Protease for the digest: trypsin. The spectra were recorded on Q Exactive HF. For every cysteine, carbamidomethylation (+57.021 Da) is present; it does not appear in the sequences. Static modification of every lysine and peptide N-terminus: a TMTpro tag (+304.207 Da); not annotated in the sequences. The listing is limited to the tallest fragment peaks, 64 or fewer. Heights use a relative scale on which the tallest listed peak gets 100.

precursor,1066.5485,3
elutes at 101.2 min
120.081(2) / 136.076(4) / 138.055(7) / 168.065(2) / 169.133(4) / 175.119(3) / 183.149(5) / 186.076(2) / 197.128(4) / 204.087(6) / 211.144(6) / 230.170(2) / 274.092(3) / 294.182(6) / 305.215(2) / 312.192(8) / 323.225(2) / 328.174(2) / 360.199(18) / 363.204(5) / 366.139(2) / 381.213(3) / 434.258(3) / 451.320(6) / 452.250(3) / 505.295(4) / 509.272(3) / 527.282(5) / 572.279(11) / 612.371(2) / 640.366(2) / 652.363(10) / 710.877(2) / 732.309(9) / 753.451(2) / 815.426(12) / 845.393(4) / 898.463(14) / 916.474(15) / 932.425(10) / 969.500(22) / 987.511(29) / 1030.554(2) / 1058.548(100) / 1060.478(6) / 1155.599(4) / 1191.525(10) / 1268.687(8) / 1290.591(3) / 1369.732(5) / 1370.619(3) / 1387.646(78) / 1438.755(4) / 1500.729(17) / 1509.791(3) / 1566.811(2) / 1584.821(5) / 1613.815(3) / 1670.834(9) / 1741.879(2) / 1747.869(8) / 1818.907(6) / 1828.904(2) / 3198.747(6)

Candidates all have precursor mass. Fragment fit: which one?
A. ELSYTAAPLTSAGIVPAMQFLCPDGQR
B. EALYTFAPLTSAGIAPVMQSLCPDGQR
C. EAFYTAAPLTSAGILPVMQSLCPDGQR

EAFYTAAPLTSAGILPVMQSLCPDGQR, candidate C. Matched b and y ions: 9 for A, 12 for B and 26 for C.

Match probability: 99%
Fragment matches:
F immonium: 120.081
Y immonium: 136.076
int. PV-CO: 169.133
y1: 175.119
int. PL-CO: 183.149
int. PV: 197.128
int. PL: 211.144
int. PLT-H2O: 294.182
whole tag: 305.215
int. PLT: 312.192
y3: 360.199
b1: 434.258
b2: 505.295
int. PLTSAG: 527.282
y5: 572.279
b3: 652.363
y6: 732.309
b4: 815.426
y7: 845.393
b5-H2O: 898.463
b5: 916.474
y8: 932.425
b6-H2O: 969.500
b6: 987.511
a7: 1030.554
b7: 1058.548
y9: 1060.478
b8: 1155.599
y10: 1191.525
b9: 1268.687
y11: 1290.591
b10: 1369.732
y12-NH3: 1370.619
y12: 1387.646
b11-H2O: 1438.755
y13: 1500.729
b12-H2O: 1509.791
b13-H2O: 1566.811
b13: 1584.821
y14: 1613.815
y15: 1670.834
y16: 1741.879
y17: 1828.904